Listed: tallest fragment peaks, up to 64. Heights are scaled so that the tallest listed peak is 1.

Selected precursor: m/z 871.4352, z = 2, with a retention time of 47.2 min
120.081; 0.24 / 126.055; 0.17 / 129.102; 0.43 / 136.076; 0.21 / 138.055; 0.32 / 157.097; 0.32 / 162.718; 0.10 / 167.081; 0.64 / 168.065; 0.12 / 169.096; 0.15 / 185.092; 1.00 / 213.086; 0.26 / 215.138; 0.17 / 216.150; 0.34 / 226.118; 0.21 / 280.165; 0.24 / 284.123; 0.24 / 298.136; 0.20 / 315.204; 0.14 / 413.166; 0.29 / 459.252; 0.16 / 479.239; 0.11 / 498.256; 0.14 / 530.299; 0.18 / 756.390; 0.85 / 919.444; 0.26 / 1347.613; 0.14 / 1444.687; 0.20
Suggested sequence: PSIPDAELYPEASGPAK
Estimated confidence: fairly high
Formula: C78H120N18O27 | Precursor error: -0.7 ppm | Bond coverage: 7 of 16 | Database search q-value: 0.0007 | Order not fixed by the main ion series: P1-S2, P4-L8, P10-E11, S13-G14, P15-K17
Fragment ions:
  315.204 y(3)
  459.252 y(5)
  530.299 y(6)
  756.390 y(8)
  919.444 y(9)
  1444.687 y(14)
  185.092 b(2)
  129.102 y(1)-18
  167.081 b(2)-18
  280.165 b(3)-18
  157.097 a(2)
  169.096 internal-PA
  213.086 internal-PD
  226.118 internal-GPA
  284.123 internal-PDA
  413.166 internal-PDAE
  136.076 imm(Y)

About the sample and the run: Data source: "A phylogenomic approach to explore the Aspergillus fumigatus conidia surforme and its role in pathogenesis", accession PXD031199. The sample: material: conidial surface peptides (trypsin shaving); medium: potato dextrose agar. The proteins underwent trypsin digestion. MS/MS acquired on Q Exactive HF.